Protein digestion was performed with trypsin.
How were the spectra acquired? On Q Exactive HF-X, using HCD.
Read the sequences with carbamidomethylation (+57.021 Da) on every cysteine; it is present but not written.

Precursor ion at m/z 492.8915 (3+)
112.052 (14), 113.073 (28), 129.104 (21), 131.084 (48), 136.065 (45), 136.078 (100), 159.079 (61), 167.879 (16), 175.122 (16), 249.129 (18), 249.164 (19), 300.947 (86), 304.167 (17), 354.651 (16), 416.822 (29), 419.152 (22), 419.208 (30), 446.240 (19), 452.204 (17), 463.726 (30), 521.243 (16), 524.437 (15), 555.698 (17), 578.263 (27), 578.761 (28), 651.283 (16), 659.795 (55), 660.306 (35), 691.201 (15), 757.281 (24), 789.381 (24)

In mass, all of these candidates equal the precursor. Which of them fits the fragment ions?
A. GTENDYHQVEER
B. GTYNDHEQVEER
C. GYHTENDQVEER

Select B (GTYNDHEQVEER).

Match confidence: 99%
Annotation:
175.122 y1 +R
304.167 y2 +E
789.381 y6
463.726 y7^2+ +H
521.243 y8^2+ +D
578.263 y9^2+ +N
659.795 y10^2+ +Y
159.079 b2 +GT
651.283 y10-17^2+
131.084 a2
136.078 immonium Y
578.761 y9^2+ isotope